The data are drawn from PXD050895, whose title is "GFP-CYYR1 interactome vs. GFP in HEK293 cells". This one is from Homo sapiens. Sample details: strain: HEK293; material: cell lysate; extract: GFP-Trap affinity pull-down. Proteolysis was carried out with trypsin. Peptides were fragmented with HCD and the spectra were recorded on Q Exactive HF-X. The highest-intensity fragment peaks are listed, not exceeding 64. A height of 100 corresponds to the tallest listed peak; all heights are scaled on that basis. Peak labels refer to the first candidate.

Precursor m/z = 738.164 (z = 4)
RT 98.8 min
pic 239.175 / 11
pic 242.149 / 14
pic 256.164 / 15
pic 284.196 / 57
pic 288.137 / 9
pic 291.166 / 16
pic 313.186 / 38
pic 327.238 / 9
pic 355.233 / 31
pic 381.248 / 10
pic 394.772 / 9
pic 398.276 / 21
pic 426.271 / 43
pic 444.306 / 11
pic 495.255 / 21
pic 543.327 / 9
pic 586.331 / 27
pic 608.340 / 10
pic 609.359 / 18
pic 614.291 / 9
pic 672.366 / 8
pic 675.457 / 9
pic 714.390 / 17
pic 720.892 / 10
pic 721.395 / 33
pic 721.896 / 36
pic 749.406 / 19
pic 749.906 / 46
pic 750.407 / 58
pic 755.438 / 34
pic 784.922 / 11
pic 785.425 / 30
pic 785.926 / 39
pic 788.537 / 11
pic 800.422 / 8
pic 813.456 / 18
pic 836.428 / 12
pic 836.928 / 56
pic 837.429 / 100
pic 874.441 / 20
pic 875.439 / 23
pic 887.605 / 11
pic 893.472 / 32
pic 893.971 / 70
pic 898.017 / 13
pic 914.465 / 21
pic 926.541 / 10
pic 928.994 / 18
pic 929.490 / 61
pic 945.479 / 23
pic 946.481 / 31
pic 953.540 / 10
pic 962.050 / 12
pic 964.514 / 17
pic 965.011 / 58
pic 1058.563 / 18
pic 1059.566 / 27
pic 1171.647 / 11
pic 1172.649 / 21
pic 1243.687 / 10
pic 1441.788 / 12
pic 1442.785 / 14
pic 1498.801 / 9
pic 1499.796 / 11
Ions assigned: y6 at 755.438, y15(2+) at 898.017, y16(2+) at 962.050, b5 at 543.327, b6 at 672.366, b7 at 800.422, b9 at 914.465, y16-NH3(2+) at 953.540
Best candidate: SRSVIEQGGIQTVDQLIKELPELLQR - 0.90
Protein: Programmed cell death 6-interacting protein (PDCD6IP, Q8WUM4)
Taxon: Homo sapiens
Neutral mass: 2948.627 Da
Likely also present: GLIAAICAGPTALLAHEIGFGSK/3 at m/z 737.40, with b3 at 284.196, y3 at 291.166, b4 at 355.233, b5 at 426.271, y5 at 495.255, y6 at 608.340, y8 at 874.441, y9 at 945.479, y10 at 1058.563, y11 at 1171.647